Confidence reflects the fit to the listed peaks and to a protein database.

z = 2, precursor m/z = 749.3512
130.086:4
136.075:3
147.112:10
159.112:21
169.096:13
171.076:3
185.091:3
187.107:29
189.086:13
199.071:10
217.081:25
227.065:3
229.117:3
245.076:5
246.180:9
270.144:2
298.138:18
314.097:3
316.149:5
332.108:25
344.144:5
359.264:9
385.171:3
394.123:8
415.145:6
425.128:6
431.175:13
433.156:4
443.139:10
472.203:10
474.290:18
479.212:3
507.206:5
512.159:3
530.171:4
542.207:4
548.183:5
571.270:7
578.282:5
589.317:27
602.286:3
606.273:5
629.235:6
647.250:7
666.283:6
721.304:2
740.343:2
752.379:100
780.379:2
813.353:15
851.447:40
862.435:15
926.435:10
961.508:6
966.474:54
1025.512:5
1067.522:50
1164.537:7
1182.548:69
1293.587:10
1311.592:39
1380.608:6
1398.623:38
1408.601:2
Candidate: VSEDTDVYDDLVK
How sure: 0.99
Chemical formula: C64H100N14O27 | Theoretical neutral mass: 1496.6882 Da | Explained intensity: 83% | Bond coverage: 12 of 12 | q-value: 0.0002
Ions assigned:
130.086: y1-NH3
136.075: imm(Y)
147.112: y1
159.112: a2
169.096: b2-H2O
187.107: b2
189.086: internal SE-CO
199.071: internal SE-H2O
217.081: internal SE
227.065: internal ED-H2O
229.117: internal DL
245.076: internal ED
246.180: y2
298.138: b3-H2O
314.097: internal SED-H2O
316.149: b3
332.108: internal SED
344.144: internal DDL
359.264: y3
394.123: internal YDD
431.175: b4
433.156: internal SEDT
474.290: y4
479.212: internal TDVY
507.206: internal YDDL
589.317: y5
629.235: b6-H2O
647.250: b6
740.343: precursor-H2O^2
752.379: y6
851.447: y7
966.474: y8
1067.522: y9
1164.537: y10-H2O
1182.548: y10
1293.587: y11-H2O
1311.592: y11
1380.608: y12-H2O
1398.623: y12

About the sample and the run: Sample organism: Arabidopsis thaliana. Sample conditions: strain: Col-0; extract: anti-YFP co-immunoprecipitate. The digestion used trypsin. Data were collected on Q Exactive. Fragment m/z values are singly charged equivalents where a charge could be assigned, and as recorded otherwise.